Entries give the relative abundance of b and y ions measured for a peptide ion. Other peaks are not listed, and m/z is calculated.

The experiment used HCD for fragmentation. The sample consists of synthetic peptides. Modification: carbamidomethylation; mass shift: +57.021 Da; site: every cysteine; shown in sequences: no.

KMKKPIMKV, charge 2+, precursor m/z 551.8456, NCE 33
246.181  0.46 [y2]; 260.143  0.54 [b2]; 388.238  0.54 [b3]; 493.306  0.69 [b8++]
587.359  0.60 [y5]; 715.453  0.45 [y6]; 726.469  0.52 [b6]; 843.548  1.00 [y7]
857.510  0.84 [b7]; 974.589  0.52 [y8]

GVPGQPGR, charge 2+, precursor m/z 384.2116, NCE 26
157.097  0.04 [b2]; 175.119  0.02 [y1]; 229.130  0.01 [y4++]; 232.140  0.01 [y2]
306.167  1.00 [y6++]; 329.193  0.19 [y3]; 439.230  0.01 [b5]; 457.252  0.06 [y4]
514.273  0.25 [y5]; 611.326  0.33 [y6]

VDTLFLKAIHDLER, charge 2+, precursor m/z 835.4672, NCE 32
175.119  0.55 [y1]; 215.103  0.16 [b2]; 316.150  0.44 [b3]; 417.246  0.40 [y3]
429.234  0.16 [b4]; 491.277  0.16 [y8++]; 532.273  0.16 [y4]; 547.819  0.24 [y9++]
576.303  0.15 [b5]; 669.331  0.40 [y5]; 728.420  0.41 [y12++]; 782.416  0.33 [y6]
785.933  0.18 [y13++]; 853.453  1.00 [y7]; 981.548  0.97 [y8]; 1094.632  0.57 [y9]
1241.700  0.35 [y10]

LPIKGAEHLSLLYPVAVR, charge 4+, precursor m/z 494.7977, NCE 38
175.119  0.44 [y1]; 211.144  0.21 [b2]; 271.176  0.31 [y5++]; 274.187  0.08 [y2]
324.228  0.04 [b3]; 345.224  0.73 [y3]; 423.745  0.32 [b8++]; 444.293  0.54 [y4]
480.287  0.22 [b9++]; 523.803  0.61 [b10++]; 541.346  1.00 [y5]; 580.345  0.21 [b11++]
636.887  0.05 [b12++]; 704.409  0.04 [y6]; 709.424  0.02 [b7]; 846.483  0.13 [b8]
1046.599  0.02 [b10]; 1159.683  0.02 [b11]

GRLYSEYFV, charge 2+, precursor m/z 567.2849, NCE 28
118.086  0.19 [y1]; 214.130  0.01 [b2]; 265.155  0.37 [y2]; 353.680  0.02 [b6++]
428.218  0.01 [y3]; 435.211  0.04 [b7++]; 490.277  0.03 [b4]; 508.745  0.01 [b8++]
538.774  0.01 [y8++]; 577.309  0.03 [b5]; 706.352  0.56 [b6]; 869.415  1.00 [b7]
1016.484  0.29 [b8]

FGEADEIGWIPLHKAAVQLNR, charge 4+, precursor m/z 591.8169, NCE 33
175.119  0.03 [y1]; 205.097  0.09 [b2]; 289.162  0.02 [y2]; 334.140  0.06 [b3]
402.246  0.04 [y3]; 405.177  0.02 [b4]; 416.251  0.17 [y11+++]; 450.275  0.03 [y8++]
453.945  0.02 [y12+++]; 518.804  0.27 [y9++]; 520.204  0.05 [b5]; 530.305  0.06 [y4]
575.346  0.05 [y10++]; 623.873  1.00 [y11++]; 629.373  0.04 [y5]; 649.246  0.07 [b6]
680.415  0.14 [y12++]; 700.410  0.09 [y6]; 733.359  0.01 [b13++]; 762.330  0.02 [b7]
771.447  0.20 [y7]; 773.454  0.07 [y13++]; 801.965  0.30 [y14++]; 819.352  0.05 [b8]
858.507  0.05 [y15++]; 899.542  0.12 [y8]; 923.028  0.01 [y16++]; 1005.431  0.03 [b9]
1036.601  0.04 [y9]; 1149.685  0.01 [y10]; 1246.738  0.05 [y11]

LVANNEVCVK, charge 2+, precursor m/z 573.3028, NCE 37
147.113  0.19 [y1]; 213.160  0.72 [b2]; 246.181  0.15 [y2]; 284.197  0.06 [b3]
374.687  0.01 [y6++]; 398.240  0.01 [b4]; 406.212  1.00 [y3]; 431.708  0.01 [y7++]
505.280  0.46 [y4]; 634.323  0.17 [y5]; 641.325  0.01 [b6]; 748.366  0.25 [y6]
862.409  0.24 [y7]; 900.424  0.01 [b8]; 933.446  0.76 [y8]; 1032.514  0.07 [y9]

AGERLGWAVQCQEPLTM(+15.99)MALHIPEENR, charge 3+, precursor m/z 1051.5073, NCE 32
129.066  0.01 [b2]; 175.119  0.07 [y1]; 258.108  0.02 [b3]; 289.162  0.12 [y2]
414.210  0.04 [b4]; 418.204  0.05 [y3]; 421.219  0.02 [b8++]; 447.725  0.05 [y7++]
527.294  0.03 [b5]; 534.783  0.02 [b10++]; 584.315  0.02 [b6]; 614.798  0.04 [b11++]
644.300  1.00 [y5]; 678.824  0.03 [y11++]; 678.828  0.03 [b12++]; 729.347  0.05 [y12++]
743.349  0.06 [b13++]; 757.384  0.27 [y6]; 770.394  0.08 [b7]; 791.875  0.02 [b14++]
834.416  0.06 [y14++]; 841.432  0.17 [b8]; 894.443  0.29 [y7]; 898.941  0.02 [b16++]
940.500  0.20 [b9]; 1007.527  0.12 [y8]; 1068.558  0.14 [b10]; 1078.564  0.10 [y9]
1198.569  0.06 [b21++]; 1209.604  0.03 [y10]; 1228.589  0.06 [b11]; 1356.640  0.06 [y11]
1356.648  0.06 [b12]; 1457.688  0.09 [y12]; 1485.690  0.20 [b13]; 1667.824  0.05 [y14]
1695.827  0.02 [b15]

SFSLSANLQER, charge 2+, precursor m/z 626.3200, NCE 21
175.119  0.05 [y1]; 235.108  0.39 [b2]; 304.162  0.08 [y2]; 322.140  0.30 [b3]
330.177  0.01 [y5++]; 409.212  0.03 [y7++]; 432.220  0.16 [y3]; 435.224  0.09 [b4]
465.754  0.06 [y8++]; 509.270  0.34 [y9++]; 522.256  0.09 [b5]; 545.304  0.10 [y4]
582.804  0.03 [y10++]; 593.293  0.04 [b6]; 659.347  0.31 [y5]; 707.336  0.02 [b7]
730.384  0.42 [y6]; 817.416  1.00 [y7]; 820.420  0.05 [b8]; 930.500  0.26 [y8]
948.479  0.01 [b9]; 1017.532  0.61 [y9]; 1077.521  0.02 [b10]

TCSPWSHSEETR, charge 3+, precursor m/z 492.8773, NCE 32
175.119  0.08 [y1]; 262.086  0.33 [b2]; 276.167  0.34 [y2]; 311.146  0.01 [y5++]
349.118  0.05 [b3]; 379.675  0.20 [y6++]; 405.209  0.08 [y3]; 423.191  0.22 [y7++]
516.231  0.35 [y8++]; 534.252  0.10 [y4]; 564.757  1.00 [y9++]; 608.273  0.81 [y10++]
621.284  0.48 [y5]; 688.288  0.12 [y11++]; 758.343  0.33 [y6]; 845.375  0.71 [y7]
1031.454  0.23 [y8]; 1128.507  0.06 [y9]

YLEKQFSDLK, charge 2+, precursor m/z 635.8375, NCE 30
147.113  0.41 [y1]; 260.197  1.00 [y2]; 277.155  0.48 [b2]; 375.224  0.07 [y3]
406.197  0.15 [b3]; 433.243  0.08 [y7++]; 462.256  0.14 [y4]; 497.764  0.27 [y8++]
506.243  0.04 [b8++]; 534.292  0.05 [b4]; 554.306  0.36 [y9++]; 609.324  0.24 [y5]
662.351  0.15 [b5]; 737.383  0.38 [y6]; 809.419  0.09 [b6]; 865.478  0.46 [y7]
896.451  0.05 [b7]; 994.520  0.89 [y8]; 1011.478  0.57 [b8]; 1107.604  0.11 [y9]
1124.562  0.12 [b9]

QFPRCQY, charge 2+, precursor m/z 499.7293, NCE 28
182.081  0.09 [y1]; 276.134  0.05 [b2]; 345.163  0.02 [b5++]; 362.166  0.07 [y5++]
373.187  0.01 [b3]; 409.192  0.10 [b6++]; 435.700  0.01 [y6++]; 470.170  0.02 [y3]
529.288  0.01 [b4]; 626.271  0.05 [y4]; 689.319  0.08 [b5]; 723.324  1.00 [y5]
817.377  0.01 [b6]; 870.393  0.04 [y6]

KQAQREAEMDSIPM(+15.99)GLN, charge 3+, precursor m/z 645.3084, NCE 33
133.061  1.00 [y1]; 246.145  0.10 [y2]; 257.161  0.04 [b2]; 303.166  0.04 [y3]
450.202  0.03 [y4]; 471.244  0.06 [b8++]; 536.764  0.08 [b9++]; 547.254  0.36 [y5]
594.277  0.29 [b10++]; 637.793  0.86 [b11++]; 694.335  0.75 [b12++]; 742.862  0.04 [b13++]
812.437  0.03 [b7]; 816.379  0.05 [b14++]; 844.890  0.13 [b15++]; 901.432  0.02 [b16++]
941.480  0.03 [b8]; 1072.520  0.03 [b9]; 1187.547  0.06 [b10]; 1274.579  0.08 [b11]
1387.663  0.11 [b12]